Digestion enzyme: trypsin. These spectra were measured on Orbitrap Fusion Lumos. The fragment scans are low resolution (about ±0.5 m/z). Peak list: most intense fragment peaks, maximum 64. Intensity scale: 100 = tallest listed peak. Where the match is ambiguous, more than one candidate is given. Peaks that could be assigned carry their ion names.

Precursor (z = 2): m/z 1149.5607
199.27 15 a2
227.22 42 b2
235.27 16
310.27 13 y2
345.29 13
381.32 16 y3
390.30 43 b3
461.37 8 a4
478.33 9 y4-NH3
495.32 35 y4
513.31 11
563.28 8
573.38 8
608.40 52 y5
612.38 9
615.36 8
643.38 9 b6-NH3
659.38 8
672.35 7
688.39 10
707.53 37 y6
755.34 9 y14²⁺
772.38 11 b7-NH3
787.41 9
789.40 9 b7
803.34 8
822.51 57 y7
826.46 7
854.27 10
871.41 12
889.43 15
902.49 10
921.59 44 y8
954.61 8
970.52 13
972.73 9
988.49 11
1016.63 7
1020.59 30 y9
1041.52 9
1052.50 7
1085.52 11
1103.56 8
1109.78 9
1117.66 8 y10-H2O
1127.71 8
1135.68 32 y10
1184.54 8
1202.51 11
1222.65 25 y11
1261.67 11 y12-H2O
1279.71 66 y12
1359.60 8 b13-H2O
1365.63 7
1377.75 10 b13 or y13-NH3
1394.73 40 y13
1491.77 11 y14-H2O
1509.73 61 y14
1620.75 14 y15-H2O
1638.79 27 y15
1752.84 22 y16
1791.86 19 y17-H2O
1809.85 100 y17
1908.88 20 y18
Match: LLYVGNEDDGSDVVDVLNAYK
Confidence in the match: 99%
Elemental formula: C101H156N24O37
Calculated monoisotopic mass: 2297.1063 Da
Precursor error: +0.2 ppm
Matched intensity: 75%
Cleavages seen: 18 of 20
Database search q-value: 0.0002
Observed mass: 2297.107 Da
Residues whose order the peaks leave open: Y20-K21